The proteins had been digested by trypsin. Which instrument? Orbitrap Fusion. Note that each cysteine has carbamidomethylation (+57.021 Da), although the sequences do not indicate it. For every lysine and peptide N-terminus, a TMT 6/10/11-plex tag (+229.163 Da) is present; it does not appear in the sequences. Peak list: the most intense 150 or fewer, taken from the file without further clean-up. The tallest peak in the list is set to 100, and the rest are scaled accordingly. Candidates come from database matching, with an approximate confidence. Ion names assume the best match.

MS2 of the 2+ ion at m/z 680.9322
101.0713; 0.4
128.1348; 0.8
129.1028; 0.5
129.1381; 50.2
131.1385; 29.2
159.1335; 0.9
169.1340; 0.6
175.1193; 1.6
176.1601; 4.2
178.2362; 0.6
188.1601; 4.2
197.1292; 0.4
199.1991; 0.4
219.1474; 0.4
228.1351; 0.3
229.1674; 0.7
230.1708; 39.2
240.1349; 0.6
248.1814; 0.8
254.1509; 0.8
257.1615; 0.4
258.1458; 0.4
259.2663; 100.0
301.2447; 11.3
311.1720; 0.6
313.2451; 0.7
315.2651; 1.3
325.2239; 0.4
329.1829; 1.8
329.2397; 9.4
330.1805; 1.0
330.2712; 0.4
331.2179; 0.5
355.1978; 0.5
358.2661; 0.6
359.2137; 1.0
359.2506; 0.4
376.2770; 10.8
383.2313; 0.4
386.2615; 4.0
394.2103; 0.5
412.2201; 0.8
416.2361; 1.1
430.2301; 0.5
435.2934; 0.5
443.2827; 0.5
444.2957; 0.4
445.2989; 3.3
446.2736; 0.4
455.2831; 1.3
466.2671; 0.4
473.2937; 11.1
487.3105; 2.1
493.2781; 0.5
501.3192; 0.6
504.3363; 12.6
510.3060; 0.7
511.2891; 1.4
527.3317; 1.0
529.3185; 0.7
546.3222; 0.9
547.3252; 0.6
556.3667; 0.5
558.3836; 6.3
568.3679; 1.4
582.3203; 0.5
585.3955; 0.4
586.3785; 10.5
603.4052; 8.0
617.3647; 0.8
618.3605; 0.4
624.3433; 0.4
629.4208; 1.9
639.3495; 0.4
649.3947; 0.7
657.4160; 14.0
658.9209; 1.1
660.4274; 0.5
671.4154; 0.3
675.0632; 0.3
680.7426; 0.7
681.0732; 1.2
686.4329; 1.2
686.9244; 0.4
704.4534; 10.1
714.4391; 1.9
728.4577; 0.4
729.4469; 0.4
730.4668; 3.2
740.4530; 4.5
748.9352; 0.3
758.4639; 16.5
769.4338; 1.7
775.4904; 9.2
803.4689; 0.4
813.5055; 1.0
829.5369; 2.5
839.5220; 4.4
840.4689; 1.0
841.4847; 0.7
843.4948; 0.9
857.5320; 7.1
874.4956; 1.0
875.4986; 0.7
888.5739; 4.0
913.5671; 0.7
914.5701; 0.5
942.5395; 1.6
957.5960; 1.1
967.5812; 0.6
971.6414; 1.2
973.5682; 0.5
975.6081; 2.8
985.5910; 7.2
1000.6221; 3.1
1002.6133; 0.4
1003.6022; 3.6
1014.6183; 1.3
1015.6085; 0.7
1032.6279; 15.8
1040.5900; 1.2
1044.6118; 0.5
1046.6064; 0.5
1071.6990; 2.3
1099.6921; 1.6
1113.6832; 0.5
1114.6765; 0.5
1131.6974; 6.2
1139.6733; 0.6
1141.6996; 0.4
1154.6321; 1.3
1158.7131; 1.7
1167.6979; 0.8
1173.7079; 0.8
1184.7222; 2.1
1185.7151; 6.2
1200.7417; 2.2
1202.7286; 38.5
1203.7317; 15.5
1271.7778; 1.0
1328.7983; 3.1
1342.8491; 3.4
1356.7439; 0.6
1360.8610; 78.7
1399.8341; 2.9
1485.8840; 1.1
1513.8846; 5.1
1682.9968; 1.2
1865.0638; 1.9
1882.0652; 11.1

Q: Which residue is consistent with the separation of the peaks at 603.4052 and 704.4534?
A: The gap comes to 101.0482. The residue that fits is threonine (T), residue mass 101.0477.

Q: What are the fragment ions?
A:
376.2770 → y1
504.3363 → y2
603.4052 → y3
704.4534 → y4
775.4904 → y5
888.5739 → y6
975.6081 → y7
1032.6279 → y8
329.2397 → b1
386.2615 → b2
473.2937 → b3
586.3785 → b4
657.4160 → b5
758.4639 → b6
857.5320 → b7
985.5910 → b8
359.2506 → y1-NH3
487.3105 → y2-NH3
585.3955 → y3-H2O
957.5960 → y7-H2O
1014.6183 → y8-H2O
1015.6085 → y8-NH3
455.2831 → b3-H2O
568.3679 → b4-H2O
740.4530 → b6-H2O
839.5220 → b7-H2O
967.5812 → b8-H2O
301.2447 → a1
358.2661 → a2
445.2989 → a3
558.3836 → a4
629.4208 → a5
730.4668 → a6
829.5369 → a7
1360.8610 → precursor
240.1349 → internal GSL-H2O
258.1458 → internal GSL
311.1720 → internal TVQ-H2O
329.1829 → internal TVQ
101.0713 → Q immonium
230.1708 → cleaved tag
128.1348 → tag reporter
129.1381 → tag reporter
131.1385 → tag reporter

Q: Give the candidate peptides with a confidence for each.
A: VGSLATVQK, 0.99
Likely interfering peptide: EGLKNVTAGANPVGVR [z=3] - y1 175.1193, b2 416.2361, y5 527.3317, b3 529.3185, y8 769.4338, y9 840.4689, b5 1000.6221, y11 1040.5900, b6 1099.6921, y12 1154.6321, b7 1200.7417, b8 1271.7778, b9 1328.7983, b10 1399.8341, b11 1513.8846